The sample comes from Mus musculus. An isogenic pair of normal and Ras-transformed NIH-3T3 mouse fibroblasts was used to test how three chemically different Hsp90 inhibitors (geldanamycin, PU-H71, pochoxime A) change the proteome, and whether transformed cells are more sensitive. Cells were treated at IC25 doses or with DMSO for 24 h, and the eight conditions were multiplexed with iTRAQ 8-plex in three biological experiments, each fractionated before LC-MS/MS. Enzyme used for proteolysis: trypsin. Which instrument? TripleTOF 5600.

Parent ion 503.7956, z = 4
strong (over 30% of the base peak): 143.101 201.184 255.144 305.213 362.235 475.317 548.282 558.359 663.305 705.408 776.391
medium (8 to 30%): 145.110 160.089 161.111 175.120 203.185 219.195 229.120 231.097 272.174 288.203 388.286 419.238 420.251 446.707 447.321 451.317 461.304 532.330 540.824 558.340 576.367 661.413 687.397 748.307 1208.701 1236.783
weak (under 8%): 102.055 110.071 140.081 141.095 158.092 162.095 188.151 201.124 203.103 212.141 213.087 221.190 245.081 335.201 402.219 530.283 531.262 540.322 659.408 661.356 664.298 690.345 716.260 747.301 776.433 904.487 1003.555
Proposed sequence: [iTRAQ8plex]-GLTEVK[iTRAQ8plex]IDEFPR (99%)
Chemical formula: C77[13C]14H150N22[15N]2O26; Measured neutral mass: 2011.153 Da; Stretches of unproven order: none
Fragment assignments:
362.235  b1+
548.282  y4+
663.305  y5+
705.408  b4+
475.317  b2+
776.391  y6+
305.213  whole tag
255.144  y2-NH3+
558.359  b3-H2O+
447.321  a2+
419.238  y3+
272.174  y2+
175.120  y1+
576.367  b3+
687.397  b4-H2O+
1208.701  y7+
229.120  internal EV
1236.783  b6+
231.097  internal TE
213.087  internal TE-H2O
530.283  y4-H2O+
102.055  imm(E)
402.219  y3-NH3+
201.124  internal EV-CO
158.092  y1-NH3+
203.103  internal TE-CO
531.262  y4-NH3+